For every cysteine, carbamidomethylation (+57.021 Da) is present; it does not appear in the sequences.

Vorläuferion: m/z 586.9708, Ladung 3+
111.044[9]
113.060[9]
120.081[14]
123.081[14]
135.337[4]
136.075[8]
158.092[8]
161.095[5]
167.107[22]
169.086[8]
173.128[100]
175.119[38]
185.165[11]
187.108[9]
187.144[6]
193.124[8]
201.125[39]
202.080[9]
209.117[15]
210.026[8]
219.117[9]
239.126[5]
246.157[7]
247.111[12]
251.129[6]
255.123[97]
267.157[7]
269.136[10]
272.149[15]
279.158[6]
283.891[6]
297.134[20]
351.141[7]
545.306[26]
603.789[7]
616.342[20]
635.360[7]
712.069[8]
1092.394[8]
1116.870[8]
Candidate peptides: {"SILDVSNTANQAAEVAR": "high, 90%"}
Modifications: none | Mass error: -0.1 ppm | Matched intensity: 38% | Bonds covered: 5 of 16 | Residues the ladder does not order: S1-I2, L3-Q11, A13-V15
Peaks accounted for: 158.092 [y1-NH3], 173.128 [a2], 175.119 [y1], 201.125 [b2], 246.157 [y2], 545.306 [y5], 616.342 [y6]

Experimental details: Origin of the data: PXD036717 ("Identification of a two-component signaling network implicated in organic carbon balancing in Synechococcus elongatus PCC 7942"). Taxonomy: Synechococcus elongatus PCC 7942 = FACHB-805. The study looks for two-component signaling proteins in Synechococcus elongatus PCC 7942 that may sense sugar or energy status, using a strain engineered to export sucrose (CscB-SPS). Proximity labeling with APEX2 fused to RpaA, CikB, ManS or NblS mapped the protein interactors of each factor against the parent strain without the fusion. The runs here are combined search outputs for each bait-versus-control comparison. The peptides come from proteins digested with trypsin. Run on Q Exactive. Multiply charged fragments may be listed at their singly charged m/z, since the data were charge-deconvoluted.